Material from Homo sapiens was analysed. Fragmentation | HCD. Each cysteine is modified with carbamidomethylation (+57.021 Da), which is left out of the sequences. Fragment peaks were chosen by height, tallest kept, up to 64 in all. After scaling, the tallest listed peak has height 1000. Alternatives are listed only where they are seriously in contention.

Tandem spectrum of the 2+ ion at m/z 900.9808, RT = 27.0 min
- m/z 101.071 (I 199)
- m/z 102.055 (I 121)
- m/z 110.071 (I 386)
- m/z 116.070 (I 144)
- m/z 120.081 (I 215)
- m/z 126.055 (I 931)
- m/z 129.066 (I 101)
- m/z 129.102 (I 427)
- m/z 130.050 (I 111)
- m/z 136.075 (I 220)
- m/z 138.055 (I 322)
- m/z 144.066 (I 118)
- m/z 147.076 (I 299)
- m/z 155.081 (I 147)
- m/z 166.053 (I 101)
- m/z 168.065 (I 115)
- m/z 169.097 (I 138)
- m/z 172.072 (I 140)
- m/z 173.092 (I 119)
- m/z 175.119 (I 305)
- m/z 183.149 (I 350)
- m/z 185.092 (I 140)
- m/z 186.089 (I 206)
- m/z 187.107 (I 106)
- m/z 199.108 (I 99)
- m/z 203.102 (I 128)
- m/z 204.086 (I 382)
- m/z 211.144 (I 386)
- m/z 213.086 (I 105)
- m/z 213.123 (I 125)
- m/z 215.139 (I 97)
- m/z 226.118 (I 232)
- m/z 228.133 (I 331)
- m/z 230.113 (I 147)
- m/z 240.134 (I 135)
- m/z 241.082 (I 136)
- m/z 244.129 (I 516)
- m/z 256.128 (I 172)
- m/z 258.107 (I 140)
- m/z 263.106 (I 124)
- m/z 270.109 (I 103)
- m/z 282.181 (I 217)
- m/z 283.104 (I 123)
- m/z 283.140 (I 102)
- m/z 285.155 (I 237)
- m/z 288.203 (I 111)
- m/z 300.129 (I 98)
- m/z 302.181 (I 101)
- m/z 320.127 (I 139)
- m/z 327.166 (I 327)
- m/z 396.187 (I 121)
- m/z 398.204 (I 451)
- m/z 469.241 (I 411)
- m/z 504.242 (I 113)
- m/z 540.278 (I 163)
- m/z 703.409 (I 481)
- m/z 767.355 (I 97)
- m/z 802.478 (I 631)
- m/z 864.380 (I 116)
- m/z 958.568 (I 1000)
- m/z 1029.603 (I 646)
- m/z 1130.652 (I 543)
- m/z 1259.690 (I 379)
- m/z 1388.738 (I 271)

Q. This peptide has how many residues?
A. Residue count: 17.

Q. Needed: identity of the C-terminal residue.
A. Residue: arginine (R).

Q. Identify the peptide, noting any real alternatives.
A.
1) LNGQEETAGVVSTNLIR: very high

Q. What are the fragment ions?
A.
175.12 → y1
288.20 → y2
703.41 → y6
802.48 → y7
958.57 → y9
1029.60 → y10
1130.65 → y11
1259.69 → y12
1388.74 → y13
228.13 → b2
285.16 → b3
396.19 → b4-NH3
230.11 → int(TAG)
300.13 → int(NGQ)
101.07 → imm. Q
102.06 → imm. E

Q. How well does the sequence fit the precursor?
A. The calculated value is m/z 900.9761, and the resulting error is +5.2 ppm.

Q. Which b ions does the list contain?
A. b2 and b3.

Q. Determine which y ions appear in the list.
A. y1, y2, y6, y7, y9, y10, y11, y12 and y13.